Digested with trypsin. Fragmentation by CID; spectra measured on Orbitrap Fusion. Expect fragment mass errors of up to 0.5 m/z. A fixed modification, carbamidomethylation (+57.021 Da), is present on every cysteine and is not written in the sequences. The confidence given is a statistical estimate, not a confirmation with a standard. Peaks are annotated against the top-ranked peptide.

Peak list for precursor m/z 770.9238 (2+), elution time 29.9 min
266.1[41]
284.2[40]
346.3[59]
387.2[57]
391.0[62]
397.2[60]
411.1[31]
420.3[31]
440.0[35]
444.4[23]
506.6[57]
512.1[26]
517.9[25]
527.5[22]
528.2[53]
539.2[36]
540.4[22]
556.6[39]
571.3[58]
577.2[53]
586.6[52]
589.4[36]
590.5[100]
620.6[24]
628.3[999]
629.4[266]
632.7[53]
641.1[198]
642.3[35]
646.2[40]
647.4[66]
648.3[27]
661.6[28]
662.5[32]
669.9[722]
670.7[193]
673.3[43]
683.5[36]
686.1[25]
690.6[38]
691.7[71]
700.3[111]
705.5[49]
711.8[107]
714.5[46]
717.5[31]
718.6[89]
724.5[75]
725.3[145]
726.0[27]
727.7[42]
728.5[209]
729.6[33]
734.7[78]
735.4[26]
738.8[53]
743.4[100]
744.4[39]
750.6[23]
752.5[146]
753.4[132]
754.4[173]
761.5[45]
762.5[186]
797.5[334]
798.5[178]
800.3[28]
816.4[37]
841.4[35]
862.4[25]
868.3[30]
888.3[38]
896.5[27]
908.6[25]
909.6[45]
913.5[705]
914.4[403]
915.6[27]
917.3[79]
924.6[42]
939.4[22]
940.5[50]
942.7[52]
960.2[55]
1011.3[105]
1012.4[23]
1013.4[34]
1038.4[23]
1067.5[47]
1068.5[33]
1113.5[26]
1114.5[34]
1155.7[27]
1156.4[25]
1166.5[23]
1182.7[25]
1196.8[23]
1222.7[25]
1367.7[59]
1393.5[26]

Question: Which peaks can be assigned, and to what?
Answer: 444.4 -> y4, 628.3 -> y6, 629.4 -> y6 isotope, 725.3 -> y7-H2O, 743.4 -> y7, 744.4 -> y7 isotope, 896.5 -> b9-NH3, 913.5 -> b9, 914.4 -> b9 isotope

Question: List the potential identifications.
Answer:
1) ANLASQGRDPSVVAR - 0.99

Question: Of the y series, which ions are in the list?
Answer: y4, y6 and y7.

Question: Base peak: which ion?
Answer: The ion y6 gives the peak at m/z 628.3; it corresponds to the last 6 residues (PSVVAR), charge 1+.

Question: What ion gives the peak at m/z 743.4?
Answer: m/z 743.4 is due to y7, that is, the last 7 residues (DPSVVAR), charge 1+.

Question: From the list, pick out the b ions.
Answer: b9.